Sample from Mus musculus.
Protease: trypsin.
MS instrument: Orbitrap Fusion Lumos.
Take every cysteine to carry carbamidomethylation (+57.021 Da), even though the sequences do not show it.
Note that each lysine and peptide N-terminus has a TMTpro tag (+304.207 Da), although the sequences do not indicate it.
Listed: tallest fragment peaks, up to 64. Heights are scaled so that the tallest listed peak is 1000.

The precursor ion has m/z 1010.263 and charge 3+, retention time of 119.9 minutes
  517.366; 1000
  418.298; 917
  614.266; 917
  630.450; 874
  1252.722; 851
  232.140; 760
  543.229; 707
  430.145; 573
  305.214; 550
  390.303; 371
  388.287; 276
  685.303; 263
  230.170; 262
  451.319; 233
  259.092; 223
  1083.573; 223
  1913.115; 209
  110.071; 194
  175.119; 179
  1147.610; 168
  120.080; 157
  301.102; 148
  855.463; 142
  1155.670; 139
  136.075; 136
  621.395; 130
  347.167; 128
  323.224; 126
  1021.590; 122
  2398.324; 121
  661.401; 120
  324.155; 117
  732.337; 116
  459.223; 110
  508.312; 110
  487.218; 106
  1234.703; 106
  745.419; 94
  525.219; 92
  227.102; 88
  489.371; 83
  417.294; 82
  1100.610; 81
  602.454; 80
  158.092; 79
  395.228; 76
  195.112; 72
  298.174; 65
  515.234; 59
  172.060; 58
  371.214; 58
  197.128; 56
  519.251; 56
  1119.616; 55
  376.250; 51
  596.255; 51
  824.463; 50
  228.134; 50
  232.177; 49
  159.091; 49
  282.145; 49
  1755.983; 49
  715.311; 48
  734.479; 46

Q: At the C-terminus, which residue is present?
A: Arginine [R].

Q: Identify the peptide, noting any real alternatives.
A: IVLPPEYPMKPPSIILLTAN[+0.9840]GR, probability 99%

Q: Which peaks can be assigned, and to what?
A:
175.119,y1
232.140,y2
347.167,y3
519.251,y5
745.419,y7
1155.670,y11
1252.722,y12
1913.115,y15
418.298,b1
517.366,b2
630.450,b3
158.092,y1-NH3
1234.703,y12-H2O
390.303,a1
489.371,a2
602.454,a3
195.112,internal-PP
227.102,internal-PE
282.145,internal-PPS
298.174,internal-PSI
324.155,internal-PPE
395.228,internal-PPSI
487.218,internal-PPEY
508.312,internal-PPSII
621.395,internal-PPSIIL
661.401,internal-PMK
715.311,internal-PPEYPM
824.463,internal-YPMK
136.075,imm Y
305.214,intact tag

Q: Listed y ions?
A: y1, y2, y3, y5, y7, y11, y12 and y15.

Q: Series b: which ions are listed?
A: b1, b2 and b3.

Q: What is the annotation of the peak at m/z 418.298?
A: m/z 418.298 corresponds to b1, i.e. the first residue (I), charge 1+.

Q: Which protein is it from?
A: Ubiquitin-conjugating enzyme E2 J1 (Ube2j1, Q9JJZ4), residues 62 to 83.